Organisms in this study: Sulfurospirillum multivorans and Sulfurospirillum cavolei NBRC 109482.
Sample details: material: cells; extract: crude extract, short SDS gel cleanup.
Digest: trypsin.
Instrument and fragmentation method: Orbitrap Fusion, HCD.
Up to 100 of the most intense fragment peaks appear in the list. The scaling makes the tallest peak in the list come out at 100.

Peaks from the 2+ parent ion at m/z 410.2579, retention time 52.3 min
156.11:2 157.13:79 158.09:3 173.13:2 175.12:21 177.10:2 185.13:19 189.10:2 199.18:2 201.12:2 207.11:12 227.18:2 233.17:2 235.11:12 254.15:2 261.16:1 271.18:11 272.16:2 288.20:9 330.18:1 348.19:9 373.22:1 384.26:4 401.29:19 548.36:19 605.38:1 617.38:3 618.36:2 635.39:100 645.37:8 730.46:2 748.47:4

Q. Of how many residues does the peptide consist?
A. 7 residues long.

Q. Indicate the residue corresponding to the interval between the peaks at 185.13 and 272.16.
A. Spacing 87.03 -> serine (S), residue mass 87.03.

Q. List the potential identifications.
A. ALSFILR [99%]

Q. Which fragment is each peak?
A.
ion	m/z
a2	157.13
y1-NH3	158.09
internal-LS-CO	173.13
y1	175.12
b2	185.13
internal-IL-CO	199.18
internal-LS	201.12
internal-SF-CO	207.11
internal-IL	227.18
internal-FI-CO	233.17
internal-SF	235.11
b3-H2O	254.15
internal-FI	261.16
y2-NH3	271.18
b3	272.16
y2	288.20
internal-LSF-H2O	330.18
internal-LSF	348.19
y3-NH3	384.26
y3	401.29
y4	548.36
y5-H2O	617.38
y5-NH3	618.36
y5	635.39
y6-H2O	730.46
y6	748.47

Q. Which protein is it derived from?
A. Hydrogenase-4 component B, membrane subunit (hyfB, A0AA86E077, Sulfurospirillum multivorans), residues 567 to 573.

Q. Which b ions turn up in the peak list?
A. b2 and b3.